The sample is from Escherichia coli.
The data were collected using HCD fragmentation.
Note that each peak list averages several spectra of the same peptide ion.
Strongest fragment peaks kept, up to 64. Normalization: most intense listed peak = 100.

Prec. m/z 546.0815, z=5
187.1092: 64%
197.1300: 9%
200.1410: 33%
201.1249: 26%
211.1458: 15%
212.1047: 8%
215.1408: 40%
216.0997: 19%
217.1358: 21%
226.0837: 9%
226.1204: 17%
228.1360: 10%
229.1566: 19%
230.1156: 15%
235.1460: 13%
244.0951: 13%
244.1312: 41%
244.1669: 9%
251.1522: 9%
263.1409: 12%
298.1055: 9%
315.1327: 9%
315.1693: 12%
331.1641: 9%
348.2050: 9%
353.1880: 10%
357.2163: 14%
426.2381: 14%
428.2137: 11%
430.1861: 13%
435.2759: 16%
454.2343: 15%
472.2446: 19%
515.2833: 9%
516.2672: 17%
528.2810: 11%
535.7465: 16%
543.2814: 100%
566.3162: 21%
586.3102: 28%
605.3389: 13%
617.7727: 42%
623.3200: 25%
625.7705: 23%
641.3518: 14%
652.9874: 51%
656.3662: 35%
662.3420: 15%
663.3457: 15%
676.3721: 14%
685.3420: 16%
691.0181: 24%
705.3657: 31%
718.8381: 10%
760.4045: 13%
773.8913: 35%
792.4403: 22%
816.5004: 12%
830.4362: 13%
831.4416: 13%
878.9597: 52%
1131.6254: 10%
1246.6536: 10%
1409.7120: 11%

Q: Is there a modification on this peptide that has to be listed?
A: Negative.

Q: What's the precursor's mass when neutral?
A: That works out to 2725.371 Da: (m/z − 1.00728) × 5.

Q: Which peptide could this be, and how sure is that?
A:
1. KDLDAIANEPLHYDWEALRESIK	0.98

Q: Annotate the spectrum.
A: SI internal (201.1249), PL internal (211.1458), NE-CO internal (216.0997), NE-H2O internal (226.0837), b2-H2O (226.1204), NE internal (244.0951), b2 (244.1312), LH internal (251.1522), b5-H2O^2 (263.1409), ANE internal (315.1327), PLH internal (348.2050), b3 (357.2163), IANE internal (428.2137), b4-H2O (454.2343), b4 (472.2446), a5 (515.2833), y12^3 (516.2672), b5 (543.2814), y9^2 (566.3162), y14^3 (586.3102), b6 (656.3662), y17^3 (691.0181), y11^2 (705.3657), y12^2 (773.8913), y7 (816.5004), y13^2 (830.4362), y14^2 (878.9597), y9 (1131.6254), y10 (1246.6536), y11 (1409.7120)

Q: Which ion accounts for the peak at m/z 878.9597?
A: m/z 878.9597 = y14^2; the last 14 residues (PLHYDWEALRESIK), charge 2+.

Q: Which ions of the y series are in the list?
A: y7, y9, y10, y11, y12, y13, y14 and y17.